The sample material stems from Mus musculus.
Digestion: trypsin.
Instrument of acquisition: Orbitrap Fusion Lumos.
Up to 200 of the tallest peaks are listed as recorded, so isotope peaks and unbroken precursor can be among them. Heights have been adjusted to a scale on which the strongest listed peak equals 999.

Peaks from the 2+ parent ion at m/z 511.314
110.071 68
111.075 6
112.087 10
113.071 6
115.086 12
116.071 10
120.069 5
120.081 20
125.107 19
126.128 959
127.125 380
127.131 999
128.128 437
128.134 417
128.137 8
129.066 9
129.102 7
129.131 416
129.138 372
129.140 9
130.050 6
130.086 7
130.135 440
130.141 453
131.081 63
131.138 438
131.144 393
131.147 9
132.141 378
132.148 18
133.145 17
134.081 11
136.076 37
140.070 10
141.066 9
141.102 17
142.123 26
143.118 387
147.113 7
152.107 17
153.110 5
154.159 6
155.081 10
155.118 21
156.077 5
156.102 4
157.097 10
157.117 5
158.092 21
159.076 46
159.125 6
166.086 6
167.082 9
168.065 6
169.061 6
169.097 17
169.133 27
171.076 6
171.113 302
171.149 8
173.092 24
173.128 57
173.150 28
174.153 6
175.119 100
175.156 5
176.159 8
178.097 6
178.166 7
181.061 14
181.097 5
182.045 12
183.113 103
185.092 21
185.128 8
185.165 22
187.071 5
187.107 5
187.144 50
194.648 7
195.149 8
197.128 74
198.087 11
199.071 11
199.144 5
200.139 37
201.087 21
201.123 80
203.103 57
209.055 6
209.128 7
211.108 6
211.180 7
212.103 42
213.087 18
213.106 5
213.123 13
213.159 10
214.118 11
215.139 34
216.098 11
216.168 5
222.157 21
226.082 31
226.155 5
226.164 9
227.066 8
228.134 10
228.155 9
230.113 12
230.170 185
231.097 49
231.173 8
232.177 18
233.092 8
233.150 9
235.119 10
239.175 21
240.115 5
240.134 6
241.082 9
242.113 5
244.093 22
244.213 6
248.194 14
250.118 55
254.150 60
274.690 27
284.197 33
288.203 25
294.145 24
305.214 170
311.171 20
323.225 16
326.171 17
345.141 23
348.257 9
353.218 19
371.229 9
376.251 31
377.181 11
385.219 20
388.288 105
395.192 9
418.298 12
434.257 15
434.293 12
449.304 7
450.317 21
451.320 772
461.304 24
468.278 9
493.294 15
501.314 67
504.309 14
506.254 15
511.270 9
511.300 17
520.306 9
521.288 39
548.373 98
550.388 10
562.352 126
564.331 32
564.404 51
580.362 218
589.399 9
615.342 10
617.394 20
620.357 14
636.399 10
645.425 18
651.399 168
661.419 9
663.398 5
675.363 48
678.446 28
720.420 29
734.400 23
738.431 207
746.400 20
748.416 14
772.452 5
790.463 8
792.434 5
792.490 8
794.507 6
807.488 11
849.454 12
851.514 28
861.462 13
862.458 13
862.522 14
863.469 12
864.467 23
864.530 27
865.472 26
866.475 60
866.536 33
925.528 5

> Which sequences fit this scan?
AVLSAEK[TMTpro]
Certainty: 0.98

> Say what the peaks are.
126.128: reporter; 127.125: reporter; 127.131: reporter; 128.128: reporter; 128.134: reporter; 128.137: reporter; 129.131: reporter; 129.138: reporter; 129.140: reporter; 130.135: reporter; 130.141: reporter; 131.081: int(SA-CO); 131.138: reporter; 131.144: reporter; 131.147: reporter; 132.141: reporter; 132.148: reporter; 133.145: reporter; 141.066: int(SA-H2O); 143.118: a2; 159.076: int(SA); 171.113: b2; 173.092: int(AE-CO); 173.128: int(LS-CO); 183.113: int(LS-H2O); 185.165: int(VL-CO); 201.087: int(AE); 201.123: int(LS); 213.159: int(VL); 284.197: b3; 305.214: tag ion; 353.218: b4-H2O; 371.229: b4; 434.293: y1-NH3; 451.320: y1; 562.352: y2-H2O; 580.362: y2; 651.399: y3; 720.420: y4-H2O; 738.431: y4; 851.514: y5

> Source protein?
Serpin H1 (Serpinh1, P19324), residues 94 to 100 (not unique: other genes encoding it, 1).

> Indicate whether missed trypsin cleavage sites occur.
None present.